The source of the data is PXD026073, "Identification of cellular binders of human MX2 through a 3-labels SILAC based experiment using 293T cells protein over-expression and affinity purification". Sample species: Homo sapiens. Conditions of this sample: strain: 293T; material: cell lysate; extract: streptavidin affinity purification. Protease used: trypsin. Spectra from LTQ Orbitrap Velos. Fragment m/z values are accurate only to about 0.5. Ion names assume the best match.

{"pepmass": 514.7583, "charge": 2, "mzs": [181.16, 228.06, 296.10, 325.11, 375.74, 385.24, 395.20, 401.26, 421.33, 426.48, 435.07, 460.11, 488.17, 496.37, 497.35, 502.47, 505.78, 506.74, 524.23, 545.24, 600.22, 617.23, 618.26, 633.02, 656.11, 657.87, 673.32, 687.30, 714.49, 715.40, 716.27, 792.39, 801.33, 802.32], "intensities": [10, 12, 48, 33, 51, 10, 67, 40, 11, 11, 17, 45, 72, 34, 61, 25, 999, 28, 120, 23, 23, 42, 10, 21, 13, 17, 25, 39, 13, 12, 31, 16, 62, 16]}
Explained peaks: 296.10 is y2 +DR[Label:13C(6)], 395.20 is y3 +V, 524.23 is y4 +E, 687.30 is y5 +Y, 801.33 is y6 +N, 401.26 is y6(2+), 325.11 is b3-NH3, 488.17 is b4-NH3, 617.23 is b5-NH3, 716.27 is b6-NH3, 505.78 is precursor-H2O(2+), 618.26 is b5-NH3 M+1, 802.32 is y6 M+1
Peptide: QVNYEVDR[Label:13C(6)], very high, 99%
Formula: C37[13C]6H67N13O16; Calculated mass: 1027.5030 Da; Intensity explained: 77%; Backbone bonds with an ion: 5 of 7; From protein: Acetyl-CoA carboxylase 1 (ACACA, Q13085); Location: 1339-1346; Neutral mass: 1027.502 Da; Stretches of unproven order: Q1-V2, D7-R8